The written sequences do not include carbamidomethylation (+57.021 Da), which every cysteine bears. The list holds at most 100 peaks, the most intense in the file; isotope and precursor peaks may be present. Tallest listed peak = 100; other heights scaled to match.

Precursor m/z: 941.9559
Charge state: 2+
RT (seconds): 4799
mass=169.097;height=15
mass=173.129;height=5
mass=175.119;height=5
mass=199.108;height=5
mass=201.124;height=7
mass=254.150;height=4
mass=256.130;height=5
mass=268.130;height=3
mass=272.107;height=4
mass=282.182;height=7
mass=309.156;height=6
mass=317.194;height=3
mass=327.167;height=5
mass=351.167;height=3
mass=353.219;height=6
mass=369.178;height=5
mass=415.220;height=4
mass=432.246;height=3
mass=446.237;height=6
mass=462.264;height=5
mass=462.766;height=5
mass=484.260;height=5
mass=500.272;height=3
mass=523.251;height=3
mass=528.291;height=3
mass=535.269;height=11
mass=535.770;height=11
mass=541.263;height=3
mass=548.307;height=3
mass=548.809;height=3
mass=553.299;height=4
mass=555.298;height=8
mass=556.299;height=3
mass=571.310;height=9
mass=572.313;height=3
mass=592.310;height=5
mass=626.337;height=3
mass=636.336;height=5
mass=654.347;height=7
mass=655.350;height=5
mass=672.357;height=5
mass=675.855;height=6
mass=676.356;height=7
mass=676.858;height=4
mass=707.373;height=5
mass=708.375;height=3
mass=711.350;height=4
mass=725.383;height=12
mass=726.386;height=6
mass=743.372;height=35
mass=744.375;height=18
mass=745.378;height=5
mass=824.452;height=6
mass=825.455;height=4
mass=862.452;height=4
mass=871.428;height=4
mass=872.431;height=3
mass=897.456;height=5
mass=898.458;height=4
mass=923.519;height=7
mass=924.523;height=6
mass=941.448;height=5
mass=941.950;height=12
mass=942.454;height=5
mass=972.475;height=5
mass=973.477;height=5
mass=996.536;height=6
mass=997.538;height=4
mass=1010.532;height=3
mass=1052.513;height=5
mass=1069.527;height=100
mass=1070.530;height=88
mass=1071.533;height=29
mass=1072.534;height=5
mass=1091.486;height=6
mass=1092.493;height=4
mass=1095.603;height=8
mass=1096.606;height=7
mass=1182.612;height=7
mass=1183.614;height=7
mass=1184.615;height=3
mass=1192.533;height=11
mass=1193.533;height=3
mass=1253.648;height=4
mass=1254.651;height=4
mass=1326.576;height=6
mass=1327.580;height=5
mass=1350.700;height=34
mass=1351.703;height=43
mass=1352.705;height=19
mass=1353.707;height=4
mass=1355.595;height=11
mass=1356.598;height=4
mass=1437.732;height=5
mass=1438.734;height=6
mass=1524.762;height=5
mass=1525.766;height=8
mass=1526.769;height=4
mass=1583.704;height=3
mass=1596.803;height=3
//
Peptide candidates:
- SIVDLYTGNLEEDADTK - 0.90
Modified residues: none
Molecular formula: C80H127N19O33
Calculated mass: 1881.8844 Da
Precursor mass error: +6.8 ppm
Intensity explained: 10%
Protein match: ERO1-like protein beta isoform X1 (Ero1b, A0A8C2N4H7)
Neutral mass: 1881.897 Da
Residues the ladder does not order: S1-I2, G8-K17
Ion assignments: a2 at 173.129, b2 at 201.124, b3-H2O at 282.182, b4 at 415.220, p++ at 941.950, p++ 13C at 942.454, y10 at 1091.486, y10 13C at 1092.493, y11 at 1192.533, y11 13C at 1193.533, y12 at 1355.595, y12 13C at 1356.598, y14 at 1583.704
Apparently also in the isolation window: TAPTSTIAPGVVMASSPALPTQPAEEAAR, charge 3, m/z 941.15; its peaks: y1 at 175.119, y3 at 317.194, y4 at 446.237, b7 at 672.357, y7 at 743.372, y8 at 871.428, y9 at 972.475, b11 at 996.536, y10 at 1069.527, b12 at 1095.603, y11 at 1182.612, y12 at 1253.648, y13 at 1350.700, y14 at 1437.732, y15 at 1524.762

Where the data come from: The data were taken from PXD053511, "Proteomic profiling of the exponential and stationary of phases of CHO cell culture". In terms of species, the sample is from Cricetulus griseus. Sample details: strain: CHO-K1GS (non-antibody producing); material: cell pellet; medium: CD FortiCHO with 4 mM L-glutamine; treatment: cycloheximide before harvest; dose: 100 µg/ml for 5 min; time: 96 h (exponential phase). Digest: trypsin. Spectra were recorded on Orbitrap Eclipse using HCD fragmentation.